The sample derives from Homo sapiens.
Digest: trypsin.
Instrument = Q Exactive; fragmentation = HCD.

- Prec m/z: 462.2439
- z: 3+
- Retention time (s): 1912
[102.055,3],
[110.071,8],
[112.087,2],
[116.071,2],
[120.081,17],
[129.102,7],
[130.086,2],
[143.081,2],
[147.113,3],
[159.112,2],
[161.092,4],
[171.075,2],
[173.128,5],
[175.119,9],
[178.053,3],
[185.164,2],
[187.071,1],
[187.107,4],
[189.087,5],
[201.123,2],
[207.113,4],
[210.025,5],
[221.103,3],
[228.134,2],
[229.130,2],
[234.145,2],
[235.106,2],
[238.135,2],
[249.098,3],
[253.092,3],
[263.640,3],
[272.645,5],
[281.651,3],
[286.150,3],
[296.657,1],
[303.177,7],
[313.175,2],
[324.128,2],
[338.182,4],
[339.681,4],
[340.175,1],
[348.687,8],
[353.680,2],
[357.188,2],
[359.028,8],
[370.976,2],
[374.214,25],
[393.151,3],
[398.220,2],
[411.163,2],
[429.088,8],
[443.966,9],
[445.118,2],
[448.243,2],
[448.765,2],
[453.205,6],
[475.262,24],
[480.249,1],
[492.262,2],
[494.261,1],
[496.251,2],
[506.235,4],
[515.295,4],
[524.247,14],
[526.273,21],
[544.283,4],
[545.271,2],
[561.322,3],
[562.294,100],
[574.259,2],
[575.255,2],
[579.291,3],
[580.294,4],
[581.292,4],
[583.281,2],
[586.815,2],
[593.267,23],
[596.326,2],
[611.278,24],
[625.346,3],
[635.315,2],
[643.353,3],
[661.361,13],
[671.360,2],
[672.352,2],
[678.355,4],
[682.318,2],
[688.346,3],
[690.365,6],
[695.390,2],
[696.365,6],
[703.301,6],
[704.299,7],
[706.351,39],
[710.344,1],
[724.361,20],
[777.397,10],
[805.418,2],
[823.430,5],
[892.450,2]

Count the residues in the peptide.
Residue count: 13.

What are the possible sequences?
  SIHDASLVSTAQR	confident

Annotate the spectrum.
175.12 = y1, 303.18 = y2, 374.21 = y3, 475.26 = y4, 238.14 = y4²⁺, 562.29 = y5, 281.65 = y5²⁺, 661.36 = y6, 201.12 = b2, 338.18 = b3, 453.21 = b4, 524.25 = b5, 611.28 = b6, 724.36 = b7, 823.43 = b8, 286.15 = y2-NH3, 357.19 = y3-NH3, 229.13 = y4-H2O²⁺, 544.28 = y5-H2O, 545.27 = y5-NH3, 272.65 = y5-H2O²⁺, 643.35 = y6-H2O, 506.24 = b5-H2O, 593.27 = b6-H2O, 706.35 = b7-H2O, 353.68 = b7-H2O²⁺, 805.42 = b8-H2O, 892.45 = b9-H2O, 173.13 = a2, 496.25 = a5, 583.28 = a6, 696.37 = a7, 159.11 = internal VS-CO, 161.09 = internal ST-CO, 171.08 = internal ST-H2O, 187.07 = internal DA, 187.11 = internal VS, 189.09 = internal ST, 253.09 = internal HD, 324.13 = internal HDA, 411.16 = internal HDAS, 110.07 = Imm-H, 112.09 = Imm-R-NH3
Looks chimeric with: SRSGEGEVSGLM(ox)R (3+, m/z 460.89): 492.26 = y4, 574.26 = b6, 579.29 = y5, 678.36 = y6, 703.30 = b7